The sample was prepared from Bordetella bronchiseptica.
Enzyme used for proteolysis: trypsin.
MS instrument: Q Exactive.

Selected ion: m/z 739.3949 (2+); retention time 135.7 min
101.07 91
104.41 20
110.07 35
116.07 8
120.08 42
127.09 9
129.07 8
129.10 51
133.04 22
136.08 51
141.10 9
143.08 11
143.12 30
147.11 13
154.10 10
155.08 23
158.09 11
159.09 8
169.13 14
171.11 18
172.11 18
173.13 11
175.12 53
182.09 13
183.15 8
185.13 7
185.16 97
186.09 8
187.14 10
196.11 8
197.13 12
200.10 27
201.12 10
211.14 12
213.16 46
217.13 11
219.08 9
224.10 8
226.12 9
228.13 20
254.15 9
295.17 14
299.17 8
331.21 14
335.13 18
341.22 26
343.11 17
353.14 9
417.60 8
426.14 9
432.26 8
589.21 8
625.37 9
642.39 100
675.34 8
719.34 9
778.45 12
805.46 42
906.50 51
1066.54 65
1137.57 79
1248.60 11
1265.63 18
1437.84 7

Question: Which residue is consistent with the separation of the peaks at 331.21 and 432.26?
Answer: It works out to 101.05, which fits threonine (T) (residue mass 101.05).

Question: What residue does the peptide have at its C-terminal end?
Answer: R (arginine).

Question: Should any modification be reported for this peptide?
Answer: Yes, the peptide carries carbamidomethylation on C5.

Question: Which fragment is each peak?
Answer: y1 at 175.12; y3 at 331.21; y4 at 432.26; y6 at 642.39; y7 at 805.46; y8 at 906.50; y9 at 1066.54; y10 at 1137.57; y11 at 1265.63; b2 at 213.16; b3 at 341.22; y1-NH3 at 158.09; y6-NH3 at 625.37; y11-NH3 at 1248.60; a2 at 185.16; internal-QA-CO at 172.11; internal-PL-CO at 183.15; internal-QA at 200.10; internal-PL at 211.14; internal-VQ at 228.13; internal-VQA at 299.17; imm Q at 101.07; imm C(cam) at 133.04; imm Y at 136.08

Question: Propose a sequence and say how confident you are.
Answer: LVQAC[+57.0215]TYPLTGVR
Posterior probability: 99%
Close rivals: none close

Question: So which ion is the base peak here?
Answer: Peak at m/z 642.39, assigned y6: the last 6 residues (PLTGVR), charge 1+.